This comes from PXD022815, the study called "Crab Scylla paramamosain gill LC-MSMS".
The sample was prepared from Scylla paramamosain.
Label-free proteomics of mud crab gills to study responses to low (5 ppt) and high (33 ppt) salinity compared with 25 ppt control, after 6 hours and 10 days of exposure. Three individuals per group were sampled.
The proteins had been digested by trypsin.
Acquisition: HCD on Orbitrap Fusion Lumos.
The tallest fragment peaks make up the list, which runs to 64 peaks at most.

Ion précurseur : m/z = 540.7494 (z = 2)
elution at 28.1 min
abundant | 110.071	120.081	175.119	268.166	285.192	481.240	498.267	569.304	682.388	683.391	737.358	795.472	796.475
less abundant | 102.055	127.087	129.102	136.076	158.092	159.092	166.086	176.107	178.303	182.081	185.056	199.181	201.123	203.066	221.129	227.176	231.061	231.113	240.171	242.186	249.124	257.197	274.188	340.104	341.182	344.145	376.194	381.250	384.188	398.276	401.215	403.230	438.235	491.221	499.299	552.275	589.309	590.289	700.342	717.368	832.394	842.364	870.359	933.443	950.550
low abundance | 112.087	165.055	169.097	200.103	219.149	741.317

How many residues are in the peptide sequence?
Residue count: 9.

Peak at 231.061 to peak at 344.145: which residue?
They sit 113.084 apart, and that matches leucine or isoleucine (L/I) (residue mass 113.084).

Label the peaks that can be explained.
175.119 -> y1+ +R | 376.194 -> y3+ +SN | 737.358 -> y6+ +FVD | 231.061 -> b2+ +DD | 344.145 -> b3+ +L | 158.092 -> y1-NH3+ | 203.066 -> a2+ | 112.087 -> imm R-NH3 | 120.081 -> imm F

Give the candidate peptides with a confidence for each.
DDLFVDSNR (prob. 99%)

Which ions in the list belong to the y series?
y1, y3 and y6.

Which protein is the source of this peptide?
Basement membrane-specific heparan sulfate proteoglycan core protein (O3P69_003490, A0AAW0UMJ9), residues 439 to 447.

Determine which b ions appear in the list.
b2 and b3.